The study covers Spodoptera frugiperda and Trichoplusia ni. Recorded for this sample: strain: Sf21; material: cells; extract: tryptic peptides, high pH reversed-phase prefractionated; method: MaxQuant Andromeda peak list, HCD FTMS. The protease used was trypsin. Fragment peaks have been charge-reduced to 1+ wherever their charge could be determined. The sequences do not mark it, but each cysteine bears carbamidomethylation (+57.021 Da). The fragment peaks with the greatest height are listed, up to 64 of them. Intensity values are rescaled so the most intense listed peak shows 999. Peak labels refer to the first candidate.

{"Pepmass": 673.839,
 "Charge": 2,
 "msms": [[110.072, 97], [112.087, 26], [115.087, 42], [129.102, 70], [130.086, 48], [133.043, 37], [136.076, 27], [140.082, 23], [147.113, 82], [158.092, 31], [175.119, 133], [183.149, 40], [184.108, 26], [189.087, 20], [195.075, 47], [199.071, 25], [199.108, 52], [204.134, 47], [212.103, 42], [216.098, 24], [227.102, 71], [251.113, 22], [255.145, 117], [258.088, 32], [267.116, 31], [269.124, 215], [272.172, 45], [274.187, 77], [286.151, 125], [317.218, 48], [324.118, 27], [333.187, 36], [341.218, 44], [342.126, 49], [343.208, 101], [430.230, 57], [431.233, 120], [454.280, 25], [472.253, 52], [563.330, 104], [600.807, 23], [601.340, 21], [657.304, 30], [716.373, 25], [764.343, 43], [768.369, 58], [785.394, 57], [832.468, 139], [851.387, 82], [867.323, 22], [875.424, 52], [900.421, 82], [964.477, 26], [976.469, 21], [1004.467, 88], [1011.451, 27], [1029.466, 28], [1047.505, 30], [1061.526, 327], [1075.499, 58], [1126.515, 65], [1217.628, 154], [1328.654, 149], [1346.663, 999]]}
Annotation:
y_1: 175.119
y_2: 272.172
y_3: 343.208
y_4: 472.253
y_7: 851.387
y_8: 964.477
y_9: 1061.526
y_10: 1217.628
b_2: 286.151
b_7: 875.424
b_8: 1004.467
b_9: 1075.499
y_1-NH3: 158.092
y_2-NH3: 255.145
y_10-NH3++: 600.807
b_2-NH3: 269.124
a_8: 976.469
a_9: 1047.505
prec: 1346.663
int RPLS: 454.280
Imm-R-NH3: 112.087
Imm-Y: 136.076
Assignment: ERPLSYEEAPR
Reliability: confident, 99%
PTMs: none
Monoisotopic mass: 1345.6626 Da
Explained intensity: 56%
Cleavages seen: 8 of 10
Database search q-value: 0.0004
Precursor neutral mass: 1345.663 Da